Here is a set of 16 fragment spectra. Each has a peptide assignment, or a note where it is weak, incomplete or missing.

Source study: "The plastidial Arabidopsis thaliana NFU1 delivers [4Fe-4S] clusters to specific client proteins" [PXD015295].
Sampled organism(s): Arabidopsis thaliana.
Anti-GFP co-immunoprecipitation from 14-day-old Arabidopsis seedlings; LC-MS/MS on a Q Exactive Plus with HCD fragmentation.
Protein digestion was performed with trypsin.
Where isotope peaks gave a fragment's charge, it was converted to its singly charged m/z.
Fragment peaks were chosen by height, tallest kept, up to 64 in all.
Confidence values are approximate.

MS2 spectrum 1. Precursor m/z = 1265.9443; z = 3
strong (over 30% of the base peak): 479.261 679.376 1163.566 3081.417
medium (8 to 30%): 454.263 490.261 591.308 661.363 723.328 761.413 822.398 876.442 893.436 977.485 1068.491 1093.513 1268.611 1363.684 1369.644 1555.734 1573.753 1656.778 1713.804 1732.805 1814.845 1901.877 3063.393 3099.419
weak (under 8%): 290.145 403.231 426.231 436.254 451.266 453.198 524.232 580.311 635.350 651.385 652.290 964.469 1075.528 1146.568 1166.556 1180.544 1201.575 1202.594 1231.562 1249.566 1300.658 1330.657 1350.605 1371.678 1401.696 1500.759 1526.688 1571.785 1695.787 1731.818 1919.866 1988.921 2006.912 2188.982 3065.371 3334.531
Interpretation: LRVDDAM[+15.9949]SDFLVC[+57.0215]HAHDHVLFFSDRGIVYSTR at M+1 (confidence 0.50)
Annotated peaks: 1300.658 (y11+), 1713.804 (y29++), 1068.491 (b18++)

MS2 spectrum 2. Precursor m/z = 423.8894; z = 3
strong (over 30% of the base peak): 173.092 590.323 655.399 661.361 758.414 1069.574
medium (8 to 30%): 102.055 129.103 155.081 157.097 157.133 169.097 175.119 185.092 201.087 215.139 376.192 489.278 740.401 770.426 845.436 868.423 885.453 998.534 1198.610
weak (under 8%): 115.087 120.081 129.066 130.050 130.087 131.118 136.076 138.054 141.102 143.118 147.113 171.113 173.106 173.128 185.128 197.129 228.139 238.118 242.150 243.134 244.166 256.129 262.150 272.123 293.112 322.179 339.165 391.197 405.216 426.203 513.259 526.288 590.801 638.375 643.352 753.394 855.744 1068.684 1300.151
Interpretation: AEAIDDGRIGPR (confidence 0.99)
Modified residues: none; Error: -0.7 ppm; Matched intensity: 42%; Order not shown by the fragments: G7-P11
Annotated peaks: 175.119 (y1+), 655.399 (y6+), 770.426 (y7+), 885.453 (y8+), 998.534 (y9+), 1069.574 (y10+), 1198.610 (y11+), 201.087 (b2+), 272.123 (b3+), 638.375 (y6-NH3+), 753.394 (y7-NH3+), 868.423 (y8-NH3+), 526.288 (y10-H2O++), 590.801 (y11-H2O++), 173.092 (a2+), 102.055 (immonium E)

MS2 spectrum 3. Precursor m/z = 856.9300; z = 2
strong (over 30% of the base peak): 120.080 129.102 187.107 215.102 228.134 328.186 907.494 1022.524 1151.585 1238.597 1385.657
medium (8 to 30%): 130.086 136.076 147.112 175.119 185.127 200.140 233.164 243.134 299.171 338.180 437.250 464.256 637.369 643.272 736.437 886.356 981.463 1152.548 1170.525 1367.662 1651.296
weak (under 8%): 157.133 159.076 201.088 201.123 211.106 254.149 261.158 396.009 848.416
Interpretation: DVIFSEN[+0.9840]GNVTVVYR (confidence 0.99)
Modified residues: deamidation on N7; Error: +2.2 ppm; Matched intensity: 69%; Order not shown by the fragments: D1-V2, G8-N9, T11-V12
Annotated peaks: 175.119 (y1+), 338.180 (y2+), 437.250 (y3+), 637.369 (y5+), 736.437 (y6+), 907.494 (y8+), 1022.524 (y9+), 1151.585 (y10+), 1238.597 (y11+), 1385.657 (y12+), 215.102 (b2+), 328.186 (b3+), 1367.662 (y12-H2O+), 187.107 (a2+), 848.416 (parent-NH3++), 201.123 (internal VT), 233.164 (internal IF-CO), 261.158 (internal IF), 120.080 (immonium F), 136.076 (immonium Y)

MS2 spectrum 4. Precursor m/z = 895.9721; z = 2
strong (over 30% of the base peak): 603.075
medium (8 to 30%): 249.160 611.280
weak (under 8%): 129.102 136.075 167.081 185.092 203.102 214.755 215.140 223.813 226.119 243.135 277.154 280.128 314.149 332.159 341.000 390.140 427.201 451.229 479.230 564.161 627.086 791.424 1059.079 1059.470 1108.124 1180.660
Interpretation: YIIESKGLYLPSFFN (confidence 0.90)
Modified residues: none; Error: +0.3 ppm; Matched intensity: 31%; Order not shown by the fragments: Y1-I2, I3-G7, L8-L10, P11-S12, F14-N15
Annotated peaks: 280.128 (y2+), 427.201 (y3+), 611.280 (y5+), 277.154 (b2+), 791.424 (b7+), 1180.660 (b10+), 249.160 (a2+), 314.149 (internal PSF-H2O), 332.159 (internal PSF), 479.230 (internal PSFF), 136.075 (immonium Y)

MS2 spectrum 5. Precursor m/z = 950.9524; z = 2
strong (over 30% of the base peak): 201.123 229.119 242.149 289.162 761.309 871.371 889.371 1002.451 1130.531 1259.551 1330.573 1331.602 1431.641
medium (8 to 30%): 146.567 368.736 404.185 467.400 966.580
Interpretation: IDLQTAQ[+0.9840]QLQNQDDNR (confidence 0.50); else IDLQTAQQ[+0.9840]LQNQDDNR (confidence 0.45)
These differ only in where the modification sits.
Annotated peaks (first sequence): 289.162 (y2+), 404.185 (y3+), 761.309 (y6+), 889.371 (y7+), 1002.451 (y8+), 1130.531 (y9+), 1259.551 (y10+), 1330.573 (y11+), 1431.641 (y12+), 229.119 (b2+), 871.371 (y7-H2O+), 201.123 (a2+), 242.149 (internal LQ)

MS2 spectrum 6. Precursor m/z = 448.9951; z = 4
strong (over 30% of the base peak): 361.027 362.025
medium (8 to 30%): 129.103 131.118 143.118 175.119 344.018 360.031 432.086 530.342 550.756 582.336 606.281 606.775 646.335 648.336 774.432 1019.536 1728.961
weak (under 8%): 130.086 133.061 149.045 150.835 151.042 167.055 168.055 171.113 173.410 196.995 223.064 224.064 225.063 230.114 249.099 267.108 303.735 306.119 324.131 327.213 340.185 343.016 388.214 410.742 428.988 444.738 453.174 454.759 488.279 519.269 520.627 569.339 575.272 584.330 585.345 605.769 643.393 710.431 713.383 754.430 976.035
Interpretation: AVRLQ[+0.9840]GQHQPM[+15.9949]QVRK (confidence 0.65); else AVRLQGQ[+0.9840]HQPM[+15.9949]QVRK (confidence 0.05)
These differ only in where the modification sits.
Annotated peaks (first sequence): 530.342 (y4+), 774.432 (y6+), 171.113 (b2+), 327.213 (b3+), 569.339 (b5+), 754.430 (b7+), 1019.536 (b9+), 129.103 (y1-H2O+), 130.086 (y1-NH3+), 710.431 (y6-CH4SO+), 143.118 (a2+), 444.738 (parent-NH3++++)

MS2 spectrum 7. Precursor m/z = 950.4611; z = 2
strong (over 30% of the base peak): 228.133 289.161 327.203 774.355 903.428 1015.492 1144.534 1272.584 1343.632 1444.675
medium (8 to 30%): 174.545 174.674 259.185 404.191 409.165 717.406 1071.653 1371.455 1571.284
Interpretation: INVETAQQ[+0.9840]LQNQQDNR (confidence 0.98)
Modified residues: deamidation on Q8; Error: -0.3 ppm; Matched intensity: 78%; Order not shown by the fragments: I1-N2, L9-Q10, N11-Q13, N15-R16
Annotated peaks: 289.161 (y2+), 404.191 (y3+), 774.355 (y6+), 1015.492 (y8+), 1144.534 (y9+), 1272.584 (y10+), 1343.632 (y11+), 1444.675 (y12+), 228.133 (b2+), 327.203 (b3+)

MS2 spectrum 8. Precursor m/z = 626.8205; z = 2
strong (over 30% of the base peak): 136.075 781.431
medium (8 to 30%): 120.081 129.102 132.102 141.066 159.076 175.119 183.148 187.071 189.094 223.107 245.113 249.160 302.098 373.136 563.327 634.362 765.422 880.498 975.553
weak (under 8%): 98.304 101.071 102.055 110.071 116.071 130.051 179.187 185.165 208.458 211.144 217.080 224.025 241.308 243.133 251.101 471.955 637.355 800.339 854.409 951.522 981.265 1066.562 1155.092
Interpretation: N[+0.9840]ADAVFAFQLR (confidence 0.98)
Modified residues: deamidation on N1; Error: +1.3 ppm; Matched intensity: 50%; Order not shown by the fragments: N1-A2, F8-L10
Annotated peaks: 175.119 (y1+), 563.327 (y4+), 634.362 (y5+), 781.431 (y6+), 880.498 (y7+), 1066.562 (y9+), 187.071 (b2+), 302.098 (b3+), 373.136 (b4+), 159.076 (a2+), 101.071 (immonium Q), 120.081 (immonium F)

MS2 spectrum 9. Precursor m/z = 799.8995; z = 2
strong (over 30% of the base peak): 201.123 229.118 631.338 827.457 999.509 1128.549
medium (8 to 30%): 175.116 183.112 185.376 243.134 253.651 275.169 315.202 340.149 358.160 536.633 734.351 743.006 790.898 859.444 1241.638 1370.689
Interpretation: EVELED[+57.0215]PVENIGAK (confidence 0.75)
Annotated peaks: 275.169 (y3+), 631.338 (y6+), 827.457 (y8+), 999.509 (y9+), 1128.549 (y10+), 1241.638 (y11+), 1370.689 (y12+), 229.118 (b2+), 358.160 (b3+), 340.149 (b3-H2O+), 201.123 (a2+), 790.898 (parent-H2O++), 243.134 (internal EL)

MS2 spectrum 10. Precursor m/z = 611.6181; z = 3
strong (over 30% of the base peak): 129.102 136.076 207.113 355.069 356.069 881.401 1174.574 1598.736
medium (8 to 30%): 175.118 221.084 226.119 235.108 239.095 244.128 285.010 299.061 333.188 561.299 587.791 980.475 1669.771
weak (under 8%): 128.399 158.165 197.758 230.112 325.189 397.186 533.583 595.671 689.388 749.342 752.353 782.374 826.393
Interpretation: YATGEHPQ[+0.9840]GSDKLDSAR (confidence 0.90)
Modified residues: deamidation on Q8; Error: -0.7 ppm; Matched intensity: 54%; Order not shown by the fragments: G4-H6, P7-D11, L13-D14, S15-A16
Annotated peaks: 175.118 (y1+), 333.188 (y3+), 561.299 (y5+), 689.388 (y6+), 1174.574 (y11+), 587.791 (y11++), 749.342 (y14++), 1598.736 (y15+), 533.583 (y15+++), 1669.771 (y16+), 235.108 (b2+), 826.393 (y16-H2O++), 207.113 (a2+), 230.112 (internal ATG), 244.128 (internal DK), 136.076 (immonium Y)

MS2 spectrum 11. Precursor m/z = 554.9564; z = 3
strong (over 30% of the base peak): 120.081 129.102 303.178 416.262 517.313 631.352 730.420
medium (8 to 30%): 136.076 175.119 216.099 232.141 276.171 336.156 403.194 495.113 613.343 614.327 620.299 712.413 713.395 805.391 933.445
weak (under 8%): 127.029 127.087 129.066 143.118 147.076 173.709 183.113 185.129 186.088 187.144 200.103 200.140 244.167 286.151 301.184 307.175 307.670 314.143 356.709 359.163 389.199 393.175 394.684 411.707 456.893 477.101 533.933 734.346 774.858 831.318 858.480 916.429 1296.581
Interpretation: FKTNENAQVNTLAGR (confidence 0.98)
Modified residues: none; Error: -0.7 ppm; Matched intensity: 70%; Order not shown by the fragments: F1-K2, T3-E5
Annotated peaks: 175.119 (y1+), 232.141 (y2+), 303.178 (y3+), 416.262 (y4+), 517.313 (y5+), 631.352 (y6+), 730.420 (y7+), 858.480 (y8+), 276.171 (b2+), 620.299 (b5+), 734.346 (b6+), 805.391 (b7+), 403.194 (b7++), 933.445 (b8+), 286.151 (y3-NH3+), 613.343 (y6-H2O+), 614.327 (y6-NH3+), 307.175 (y6-H2O++), 307.670 (y6-NH3++), 712.413 (y7-H2O+), 713.395 (y7-NH3+), 356.709 (y7-H2O++), 359.163 (b6-NH3++), 394.684 (b7-NH3++), 129.066 (internal AG), 185.129 (internal LA), 186.088 (internal NA), 200.103 (internal AQ), 216.099 (internal TN), 314.143 (internal NAQ), 120.081 (immonium F)

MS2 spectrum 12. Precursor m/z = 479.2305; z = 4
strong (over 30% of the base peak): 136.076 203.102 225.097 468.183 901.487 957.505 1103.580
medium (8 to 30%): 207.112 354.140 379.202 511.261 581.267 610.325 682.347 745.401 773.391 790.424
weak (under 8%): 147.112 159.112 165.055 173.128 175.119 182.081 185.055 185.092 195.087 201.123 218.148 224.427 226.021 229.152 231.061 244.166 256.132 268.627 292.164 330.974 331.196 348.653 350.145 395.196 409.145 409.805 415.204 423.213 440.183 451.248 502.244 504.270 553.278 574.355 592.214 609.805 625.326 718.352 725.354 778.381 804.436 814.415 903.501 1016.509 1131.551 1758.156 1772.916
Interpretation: SHENIDDPARADVYKPS (confidence 0.99)
Modified residues: none; Error: +0.7 ppm; Matched intensity: 48%; Order not shown by the fragments: S1-H2, P8-Y14, P16-S17
Annotated peaks: 203.102 (y2+), 331.196 (y3+), 1103.580 (y10+), 609.805 (y11++), 225.097 (b2+), 354.140 (b3+), 468.183 (b4+), 581.267 (b5+), 348.653 (b6++), 185.092 (y2-H2O+), 231.061 (internal DD), 292.164 (internal YK), 511.261 (internal PARAD), 610.325 (internal PARADV), 136.076 (immonium Y)

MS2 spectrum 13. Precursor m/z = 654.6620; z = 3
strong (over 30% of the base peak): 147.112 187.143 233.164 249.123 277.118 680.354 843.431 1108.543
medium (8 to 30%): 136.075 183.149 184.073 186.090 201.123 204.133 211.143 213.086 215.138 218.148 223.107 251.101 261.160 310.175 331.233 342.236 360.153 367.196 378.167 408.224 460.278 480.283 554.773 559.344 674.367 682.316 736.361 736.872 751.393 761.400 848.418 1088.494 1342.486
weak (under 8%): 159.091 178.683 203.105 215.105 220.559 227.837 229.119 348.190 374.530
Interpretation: FETLSYLPDLSDVELAK plus a sodium ion in place of a proton (+21.982 Da), site not determined (confidence 0.90)
Annotated peaks: 147.112 (y1+), 218.148 (y2+), 331.233 (y3+), 460.278 (y4+), 559.344 (y5+), 674.367 (y6+), 761.400 (y7+), 1108.543 (y10+), 554.773 (y10++), 736.361 (y13++), 843.431 (y15++), 277.118 (b2+), 378.167 (b3+), 1088.494 (b9+), 201.123 (y2-NH3+), 360.153 (b3-H2O+), 249.123 (a2+), 183.149 (internal LP-CO), 187.143 (internal TL-CO), 211.143 (internal LP), 215.138 (internal TL), 223.107 (internal SY-CO), 229.119 (internal VE), 251.101 (internal SY), 136.075 (immonium Y)

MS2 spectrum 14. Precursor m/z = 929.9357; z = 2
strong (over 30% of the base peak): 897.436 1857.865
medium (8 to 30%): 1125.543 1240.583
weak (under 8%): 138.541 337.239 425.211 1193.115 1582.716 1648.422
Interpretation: KM[+15.9949]NEVDEESKQVSYR at M+1 (confidence 0.90)
Modified residues: oxidation on M2; Matched intensity: 91%; Order not shown by the fragments: K1-M2, N3-V5, E7-V12, S13-R15
Annotated peaks: 425.211 (y3+), 1125.543 (y9+), 1240.583 (y10+), 1582.716 (y13+), 897.436 (parent-CH4SO++), 1857.865 (parent+)

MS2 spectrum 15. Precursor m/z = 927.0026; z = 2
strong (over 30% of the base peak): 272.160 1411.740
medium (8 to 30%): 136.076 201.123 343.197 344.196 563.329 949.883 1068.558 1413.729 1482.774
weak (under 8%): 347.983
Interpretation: TVAVAPFVLNYN[+0.9840]GALFR (confidence 0.85); else TVAVAPFVLN[+0.9840]YNGALFR (confidence 0.05)
These differ only in where the modification sits.
Modified residues: deamidation on N12; Error: +1.3 ppm; Matched intensity: 83%; Order not shown by the fragments: T1-V2, P6-V8, L9-N12, G13-R17
Annotated peaks (first sequence): 563.329 (y5+), 1068.558 (y9+), 1411.740 (y12+), 1482.774 (y13+), 201.123 (b2+), 272.160 (b3+), 344.196 (internal PFV), 136.076 (immonium Y)

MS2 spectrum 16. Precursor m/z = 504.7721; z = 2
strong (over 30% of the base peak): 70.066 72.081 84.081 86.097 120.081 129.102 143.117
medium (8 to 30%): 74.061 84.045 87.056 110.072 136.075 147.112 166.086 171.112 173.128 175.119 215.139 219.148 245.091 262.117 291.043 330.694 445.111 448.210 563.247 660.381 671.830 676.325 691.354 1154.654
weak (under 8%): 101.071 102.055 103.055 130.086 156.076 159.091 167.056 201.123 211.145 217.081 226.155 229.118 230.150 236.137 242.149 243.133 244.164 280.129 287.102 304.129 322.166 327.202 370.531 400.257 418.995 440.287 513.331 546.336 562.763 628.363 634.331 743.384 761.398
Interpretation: TKAVLDTNF (confidence 0.80)
Annotated peaks: 166.086 (y1+), 280.129 (y2+), 230.150 (b2+), 400.257 (b4+), 513.331 (b5+), 628.363 (b6+), 262.117 (y2-H2O+), 74.061 (a1+), 72.081 (immonium V), 84.081 (immonium K-NH3), 86.097 (immonium L/I), 87.056 (immonium N), 120.081 (immonium F)